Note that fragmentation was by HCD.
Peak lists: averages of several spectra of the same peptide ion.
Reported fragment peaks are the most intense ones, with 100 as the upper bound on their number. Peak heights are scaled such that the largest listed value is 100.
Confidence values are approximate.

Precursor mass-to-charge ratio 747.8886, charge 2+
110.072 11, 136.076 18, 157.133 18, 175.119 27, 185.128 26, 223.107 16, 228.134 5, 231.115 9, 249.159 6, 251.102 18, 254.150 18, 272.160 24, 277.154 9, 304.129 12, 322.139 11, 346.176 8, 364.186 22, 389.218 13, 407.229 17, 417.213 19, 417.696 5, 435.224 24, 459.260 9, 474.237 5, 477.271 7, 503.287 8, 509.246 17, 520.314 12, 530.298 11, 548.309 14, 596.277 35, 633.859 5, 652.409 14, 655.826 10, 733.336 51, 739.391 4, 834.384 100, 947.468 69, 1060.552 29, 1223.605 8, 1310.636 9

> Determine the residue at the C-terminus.
That is arginine (R).

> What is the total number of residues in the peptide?
13 residues in total.

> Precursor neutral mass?
A neutral mass of 1493.763 Da follows from (m/z − 1.00728) × 2.

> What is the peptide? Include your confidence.
- LASYLITHSGNYR - 99%

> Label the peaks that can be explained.
834.384: y(7), 947.468: y(8), 733.336: y(6), 596.277: y(5), 1060.552: y(9), 175.119: y(1), 185.128: b(2), 435.224: b(4), 272.160: b(3), 364.186: int(SYL), 417.213: b(4)-H2O, 136.076: immonium Y, 254.150: b(3)-H2O, 157.133: a(2), 251.102: int(SY), 509.246: y(4), 407.229: a(4), 223.107: int(SY-CO), 548.309: b(5), 520.314: a(5), 304.129: int(ASY-H2O), 110.072: immonium H, 322.139: int(ASY), 530.298: b(5)-H2O, 655.826: y(11)++, 1310.636: y(11), 277.154: int(YL), 1223.605: y(10), 346.176: int(SYL-H2O), 477.271: int(SYLI), 249.159: int(YL-CO), 417.696: y(7)++, 474.237: y(8)++